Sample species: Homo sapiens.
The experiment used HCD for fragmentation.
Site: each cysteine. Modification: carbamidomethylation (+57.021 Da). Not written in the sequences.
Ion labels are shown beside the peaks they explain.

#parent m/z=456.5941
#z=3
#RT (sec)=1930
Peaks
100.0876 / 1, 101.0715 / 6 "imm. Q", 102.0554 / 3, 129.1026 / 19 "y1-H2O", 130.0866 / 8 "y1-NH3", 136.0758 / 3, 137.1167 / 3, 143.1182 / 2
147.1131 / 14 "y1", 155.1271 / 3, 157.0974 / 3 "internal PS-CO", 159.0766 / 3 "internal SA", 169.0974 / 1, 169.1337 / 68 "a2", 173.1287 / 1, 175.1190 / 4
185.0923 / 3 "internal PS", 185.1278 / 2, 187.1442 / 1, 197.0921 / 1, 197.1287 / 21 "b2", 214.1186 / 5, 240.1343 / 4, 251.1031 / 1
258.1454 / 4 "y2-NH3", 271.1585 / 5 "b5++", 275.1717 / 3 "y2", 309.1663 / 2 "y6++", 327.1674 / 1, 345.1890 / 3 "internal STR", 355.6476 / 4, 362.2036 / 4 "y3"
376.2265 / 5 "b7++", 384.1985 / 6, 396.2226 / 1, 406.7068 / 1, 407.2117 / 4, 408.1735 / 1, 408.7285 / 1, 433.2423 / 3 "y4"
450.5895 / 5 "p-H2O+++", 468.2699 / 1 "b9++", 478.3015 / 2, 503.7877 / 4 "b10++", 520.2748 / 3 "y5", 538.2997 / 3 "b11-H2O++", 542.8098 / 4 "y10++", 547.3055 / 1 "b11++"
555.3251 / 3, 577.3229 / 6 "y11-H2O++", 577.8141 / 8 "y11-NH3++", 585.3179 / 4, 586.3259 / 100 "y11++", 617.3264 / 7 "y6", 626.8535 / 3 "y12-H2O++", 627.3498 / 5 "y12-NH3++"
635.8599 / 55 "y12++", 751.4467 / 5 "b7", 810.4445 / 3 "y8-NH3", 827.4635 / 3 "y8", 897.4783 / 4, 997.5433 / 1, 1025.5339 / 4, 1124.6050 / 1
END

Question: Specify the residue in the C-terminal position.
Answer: Lysine (K).

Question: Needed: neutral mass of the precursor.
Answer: Applying (m/z − 1.00728) × 3 yields 1366.760 Da.

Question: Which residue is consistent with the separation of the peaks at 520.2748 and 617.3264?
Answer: Delta = 97.0516; match: proline (P) (residue mass 97.0528).

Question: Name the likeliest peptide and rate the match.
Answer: PVSTRPLPSASQK
P(correct): 99%
Also possible: -

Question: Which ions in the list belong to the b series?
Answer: b2, b5, b7, b9, b10 and b11.

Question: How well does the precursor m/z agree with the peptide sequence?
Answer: Using the theoretical m/z of 456.5929, one obtains an error of +2.6 ppm.